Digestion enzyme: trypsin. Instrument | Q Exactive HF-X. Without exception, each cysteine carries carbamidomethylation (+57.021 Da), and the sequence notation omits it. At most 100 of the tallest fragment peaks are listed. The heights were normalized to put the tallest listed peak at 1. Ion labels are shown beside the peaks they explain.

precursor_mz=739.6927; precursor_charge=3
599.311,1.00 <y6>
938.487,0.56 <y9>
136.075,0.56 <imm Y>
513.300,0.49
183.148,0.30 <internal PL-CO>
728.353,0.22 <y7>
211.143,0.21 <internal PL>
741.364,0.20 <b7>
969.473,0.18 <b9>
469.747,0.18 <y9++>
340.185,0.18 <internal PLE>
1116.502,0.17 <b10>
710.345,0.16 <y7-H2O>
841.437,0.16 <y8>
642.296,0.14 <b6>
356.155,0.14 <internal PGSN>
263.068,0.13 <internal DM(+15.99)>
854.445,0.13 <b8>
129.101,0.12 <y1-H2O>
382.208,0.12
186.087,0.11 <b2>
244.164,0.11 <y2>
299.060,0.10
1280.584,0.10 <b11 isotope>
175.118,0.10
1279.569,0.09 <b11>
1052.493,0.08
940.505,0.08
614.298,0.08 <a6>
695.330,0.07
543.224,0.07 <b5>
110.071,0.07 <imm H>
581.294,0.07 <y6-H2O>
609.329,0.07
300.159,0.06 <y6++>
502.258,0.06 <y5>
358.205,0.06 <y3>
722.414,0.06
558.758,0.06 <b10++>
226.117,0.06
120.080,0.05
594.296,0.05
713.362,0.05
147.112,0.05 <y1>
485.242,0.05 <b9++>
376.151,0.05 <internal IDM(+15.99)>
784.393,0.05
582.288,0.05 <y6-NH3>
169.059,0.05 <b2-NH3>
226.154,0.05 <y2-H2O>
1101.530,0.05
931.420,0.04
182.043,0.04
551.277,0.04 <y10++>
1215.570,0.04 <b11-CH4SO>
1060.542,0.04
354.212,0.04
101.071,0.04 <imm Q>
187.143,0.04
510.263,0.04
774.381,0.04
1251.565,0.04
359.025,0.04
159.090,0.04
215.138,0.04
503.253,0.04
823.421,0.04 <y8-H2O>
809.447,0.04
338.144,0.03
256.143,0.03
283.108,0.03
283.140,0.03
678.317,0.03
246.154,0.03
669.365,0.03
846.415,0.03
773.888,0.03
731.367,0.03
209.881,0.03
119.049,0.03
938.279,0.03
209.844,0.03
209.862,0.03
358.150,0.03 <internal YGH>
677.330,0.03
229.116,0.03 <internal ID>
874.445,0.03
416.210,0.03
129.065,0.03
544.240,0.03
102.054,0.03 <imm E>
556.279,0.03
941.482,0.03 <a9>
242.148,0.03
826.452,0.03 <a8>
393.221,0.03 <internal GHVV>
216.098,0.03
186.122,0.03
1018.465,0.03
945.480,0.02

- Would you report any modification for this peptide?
  Modified: yes (oxidation on M10).

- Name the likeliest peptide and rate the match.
  #1 GQYGHVVIDM(+15.99)YPLEPGSNPK, 99%

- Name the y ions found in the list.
  y1, y2, y3, y5, y6, y7, y8, y9 and y10.

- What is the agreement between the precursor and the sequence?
  The deviation from the calculated m/z of 739.6930 is -0.4 ppm.

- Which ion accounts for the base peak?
  The annotation at m/z 599.311 is y6, which stands for the last 6 residues (PGSNPK), charge 1+.